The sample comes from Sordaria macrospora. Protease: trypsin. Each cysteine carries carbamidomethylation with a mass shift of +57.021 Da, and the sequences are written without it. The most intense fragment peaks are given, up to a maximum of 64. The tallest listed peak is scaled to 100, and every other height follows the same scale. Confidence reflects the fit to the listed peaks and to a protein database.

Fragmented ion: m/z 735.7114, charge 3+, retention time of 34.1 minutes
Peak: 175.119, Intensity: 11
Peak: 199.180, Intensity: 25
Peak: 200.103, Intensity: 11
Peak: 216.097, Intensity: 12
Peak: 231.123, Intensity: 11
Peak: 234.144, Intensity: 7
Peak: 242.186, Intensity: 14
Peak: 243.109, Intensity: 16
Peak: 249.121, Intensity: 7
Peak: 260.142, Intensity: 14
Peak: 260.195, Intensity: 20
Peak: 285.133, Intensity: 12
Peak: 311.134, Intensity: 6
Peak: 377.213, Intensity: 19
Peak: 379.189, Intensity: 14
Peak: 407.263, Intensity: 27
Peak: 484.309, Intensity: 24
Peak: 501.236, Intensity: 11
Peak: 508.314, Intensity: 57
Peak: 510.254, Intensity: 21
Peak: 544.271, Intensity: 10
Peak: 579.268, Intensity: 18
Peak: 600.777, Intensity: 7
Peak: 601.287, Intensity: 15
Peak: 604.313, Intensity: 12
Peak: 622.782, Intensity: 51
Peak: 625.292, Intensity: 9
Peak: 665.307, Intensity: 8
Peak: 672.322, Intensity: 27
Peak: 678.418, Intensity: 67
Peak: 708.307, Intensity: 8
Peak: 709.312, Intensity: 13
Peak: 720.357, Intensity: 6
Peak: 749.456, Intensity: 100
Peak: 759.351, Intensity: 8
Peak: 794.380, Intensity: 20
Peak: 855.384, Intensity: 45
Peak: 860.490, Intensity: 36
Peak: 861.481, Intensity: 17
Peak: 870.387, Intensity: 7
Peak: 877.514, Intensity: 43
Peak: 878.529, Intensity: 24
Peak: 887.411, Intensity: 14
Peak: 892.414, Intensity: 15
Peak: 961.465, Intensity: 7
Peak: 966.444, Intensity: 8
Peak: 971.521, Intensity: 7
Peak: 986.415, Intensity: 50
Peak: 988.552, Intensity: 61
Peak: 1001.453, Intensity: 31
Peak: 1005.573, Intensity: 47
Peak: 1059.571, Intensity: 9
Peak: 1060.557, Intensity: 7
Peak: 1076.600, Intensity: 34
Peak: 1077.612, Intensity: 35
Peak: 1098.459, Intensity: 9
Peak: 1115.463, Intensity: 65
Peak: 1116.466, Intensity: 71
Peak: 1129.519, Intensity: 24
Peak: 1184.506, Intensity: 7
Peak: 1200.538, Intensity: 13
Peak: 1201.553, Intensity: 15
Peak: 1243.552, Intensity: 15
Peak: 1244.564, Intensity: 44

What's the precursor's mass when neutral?
Mass (neutral) 2204.112 Da, computed as (m/z − 1.00728) × 3.

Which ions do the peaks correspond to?
200.103 (int(QA)), 216.097 (int(QS)), 242.186 (y2-H2O+), 243.109 (int(QN)), 249.121 (int(TF)), 260.142 (b2+), 260.195 (y2+), 285.133 (int(HF)), 379.189 (b3-H2O+), 407.263 (y3+), 501.236 (b8++), 508.314 (y4+), 544.271 (b4+), 600.777 (b10++), 672.322 (b5+), 678.418 (y6+), 749.456 (y7+), 759.351 (b6+), 860.490 (y8-NH3+), 870.387 (b7-NH3+), 877.514 (y8+), 887.411 (b7+), 988.552 (y9-NH3+), 1001.453 (b8+), 1005.573 (y9+), 1059.571 (y10-NH3+), 1076.600 (y10+), 1077.612 (y10+ iso1), 1129.519 (b9+), 1200.538 (b10+)

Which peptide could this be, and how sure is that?
MKHFQSQNQAQQAGITFLK
Match confidence: 99%

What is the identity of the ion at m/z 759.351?
m/z 759.351 = b6+; the first 6 residues (MKHFQS), charge 1+.

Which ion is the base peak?
The signal at m/z 749.456 corresponds to y7+, namely the last 7 residues (AGITFLK), charge 1+.

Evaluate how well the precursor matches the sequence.
The theoretical m/z is 735.7126, which gives an error of -1.7 ppm.

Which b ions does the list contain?
b2, b4, b5, b6, b7, b8, b9 and b10.